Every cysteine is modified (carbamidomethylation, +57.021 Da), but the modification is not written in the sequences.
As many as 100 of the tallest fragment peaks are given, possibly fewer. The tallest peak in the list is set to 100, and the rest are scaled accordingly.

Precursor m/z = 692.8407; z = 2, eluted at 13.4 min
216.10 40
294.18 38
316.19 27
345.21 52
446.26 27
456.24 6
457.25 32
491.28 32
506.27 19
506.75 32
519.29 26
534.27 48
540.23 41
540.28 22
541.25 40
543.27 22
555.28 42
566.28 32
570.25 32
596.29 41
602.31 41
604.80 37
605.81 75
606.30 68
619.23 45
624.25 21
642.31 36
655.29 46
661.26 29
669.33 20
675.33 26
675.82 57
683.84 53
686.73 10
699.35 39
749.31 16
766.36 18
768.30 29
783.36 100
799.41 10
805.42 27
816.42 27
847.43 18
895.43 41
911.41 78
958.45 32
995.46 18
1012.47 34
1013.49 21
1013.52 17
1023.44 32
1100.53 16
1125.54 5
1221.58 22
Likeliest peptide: TGTLTQNVM(ox)EFK
Probability: 0.99
Alternatives: none
Chemical formula: C59H97N15O21S
Calculated mass: 1383.6704 Da
Error: -2.6 ppm
Bonds covered: 8 of 11
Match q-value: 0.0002
Order not fixed by the main ion series: G2-T3, M9-E10, F11-K12
Fragment ions: 294.18 = y2 | 456.24 = b5-H2O | 506.75 = y8^2 | 570.25 = y4 | 602.31 = b6 | 604.80 = y10-H2O^2 | 642.31 = y11^2 | 669.33 = y5 | 683.84 = prec-H2O^2 | 783.36 = y6 | 911.41 = y7 | 995.46 = y8-NH3 | 1012.47 = y8 | 1125.54 = y9

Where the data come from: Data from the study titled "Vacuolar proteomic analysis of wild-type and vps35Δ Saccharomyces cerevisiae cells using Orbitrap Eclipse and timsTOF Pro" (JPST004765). Sample source (organism): Saccharomyces cerevisiae. Conditions of this sample: strain: BY4741; material: isolated vacuoles; genotype: wild type; time: stationary phase. The proteins had been digested by trypsin.